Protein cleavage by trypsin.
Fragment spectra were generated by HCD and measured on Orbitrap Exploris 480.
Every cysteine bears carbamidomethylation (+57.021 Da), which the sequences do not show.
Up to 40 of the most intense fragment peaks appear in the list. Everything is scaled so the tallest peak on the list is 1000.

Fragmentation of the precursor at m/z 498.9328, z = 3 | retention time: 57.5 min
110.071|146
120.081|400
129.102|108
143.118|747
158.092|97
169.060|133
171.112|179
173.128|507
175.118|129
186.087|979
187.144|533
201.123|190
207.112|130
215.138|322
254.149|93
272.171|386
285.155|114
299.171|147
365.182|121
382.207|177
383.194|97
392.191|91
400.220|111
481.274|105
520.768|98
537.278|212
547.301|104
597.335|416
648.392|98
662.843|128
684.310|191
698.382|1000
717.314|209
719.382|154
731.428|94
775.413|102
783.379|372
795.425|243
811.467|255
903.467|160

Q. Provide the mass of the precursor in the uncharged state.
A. 1493.777 Da, the result of (m/z minus 1.00728) times 3.

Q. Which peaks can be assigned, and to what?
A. {"175.118": "y1 +R", "547.301": "y4 +VLC", "775.413": "y6 +EV", "903.467": "y7 +Q", "520.768": "y8^2 +H", "662.843": "y11^2 +NAV", "719.382": "y12^2 +I", "171.112": "b2 +GI", "285.155": "b3 +N", "158.092": "y1-NH3", "143.118": "a2", "299.171": "internal INA", "110.071": "imm. H"}

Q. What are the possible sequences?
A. GINAVHQEVVLCR (high)